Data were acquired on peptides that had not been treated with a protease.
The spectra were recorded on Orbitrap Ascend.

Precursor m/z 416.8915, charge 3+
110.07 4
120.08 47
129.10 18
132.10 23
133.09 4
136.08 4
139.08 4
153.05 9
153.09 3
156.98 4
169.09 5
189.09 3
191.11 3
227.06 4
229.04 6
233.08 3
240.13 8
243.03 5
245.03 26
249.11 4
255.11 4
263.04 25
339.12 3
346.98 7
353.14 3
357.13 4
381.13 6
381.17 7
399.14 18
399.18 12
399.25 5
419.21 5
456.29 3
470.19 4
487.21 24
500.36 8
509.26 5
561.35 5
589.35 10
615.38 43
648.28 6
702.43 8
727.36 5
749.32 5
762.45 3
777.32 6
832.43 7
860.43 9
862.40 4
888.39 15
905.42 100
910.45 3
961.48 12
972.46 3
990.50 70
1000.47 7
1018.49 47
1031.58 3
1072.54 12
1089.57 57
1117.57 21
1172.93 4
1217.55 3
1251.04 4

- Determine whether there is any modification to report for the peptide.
  No.

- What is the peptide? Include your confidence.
  KENDFDRLVL (prob. 99%)

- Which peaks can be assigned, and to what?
  120.08  Imm-F
132.10  y(1)
240.13  b(2)-H2O
419.21  internal FDR
470.19  b(4)-NH3
487.21  b(4)
500.36  y(4)
615.38  y(5)
749.32  b(6)
762.45  y(6)
888.39  b(7)-NH3
905.42  b(7)
990.50  a(8)
1000.47  b(8)-H2O
1018.49  b(8)
1089.57  a(9)
1117.57  b(9)

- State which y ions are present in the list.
  y1, y4, y5 and y6.

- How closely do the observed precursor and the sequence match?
  The m/z calculates to 416.8909, so the error is +1.3 ppm.